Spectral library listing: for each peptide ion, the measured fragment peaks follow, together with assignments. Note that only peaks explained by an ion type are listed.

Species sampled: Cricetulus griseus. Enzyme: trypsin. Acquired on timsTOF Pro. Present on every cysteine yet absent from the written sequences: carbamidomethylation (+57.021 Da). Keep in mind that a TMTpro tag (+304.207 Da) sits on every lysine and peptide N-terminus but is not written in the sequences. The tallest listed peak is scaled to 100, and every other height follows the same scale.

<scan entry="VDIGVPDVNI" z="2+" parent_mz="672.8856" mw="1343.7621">
<moz>404.285 426.199 519.308 540.263 632.396 689.413 760.486 788.482 1000.562</moz>
<i>3 4 18 5 8 100 29 61 20</i>
<annotation>"b1+" "internal PDVN" "b2+" "y5-NH3+" "b3+" "b4+" "a5+" "b5+" "b7+"</annotation>
</scan>
Chance of being right: 0.98

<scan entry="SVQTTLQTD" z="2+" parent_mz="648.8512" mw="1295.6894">
<moz>392.249 473.308 491.315 591.381 619.379 702.409 720.418 803.457 821.474 906.561 916.527 934.552</moz>
<i>20 15 100 16 36 31 45 33 68 9 15 27</i>
<annotation>"b1+" "b2-H2O+" "b2+" "a3+" "b3+" "b4-H2O+" "b4+" "b5-H2O+" "b5+" "a6+" "b6-H2O+" "b6+"</annotation>
</scan>
Chance of being right: 0.98